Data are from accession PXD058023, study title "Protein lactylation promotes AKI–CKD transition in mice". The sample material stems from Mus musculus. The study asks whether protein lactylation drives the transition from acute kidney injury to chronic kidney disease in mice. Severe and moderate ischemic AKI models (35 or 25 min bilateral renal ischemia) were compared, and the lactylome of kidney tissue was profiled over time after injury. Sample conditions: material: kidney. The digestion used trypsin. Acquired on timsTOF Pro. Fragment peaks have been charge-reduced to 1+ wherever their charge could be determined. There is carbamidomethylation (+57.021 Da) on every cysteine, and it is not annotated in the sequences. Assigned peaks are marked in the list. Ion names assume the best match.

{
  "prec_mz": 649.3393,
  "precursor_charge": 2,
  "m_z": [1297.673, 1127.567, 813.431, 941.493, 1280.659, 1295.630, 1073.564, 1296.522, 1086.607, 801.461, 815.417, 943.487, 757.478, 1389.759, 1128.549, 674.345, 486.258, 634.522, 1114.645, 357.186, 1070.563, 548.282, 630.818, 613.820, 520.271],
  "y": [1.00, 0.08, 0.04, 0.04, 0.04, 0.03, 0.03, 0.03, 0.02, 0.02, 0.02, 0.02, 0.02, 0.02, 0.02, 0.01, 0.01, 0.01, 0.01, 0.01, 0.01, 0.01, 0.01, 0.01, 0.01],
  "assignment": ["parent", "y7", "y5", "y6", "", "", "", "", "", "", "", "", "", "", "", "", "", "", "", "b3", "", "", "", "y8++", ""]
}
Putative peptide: AVWQWK(hib)HEK - unlikely, 25% / AVWQWKHEK(hib) - unlikely, 15%
Observed mass: 1296.664 Da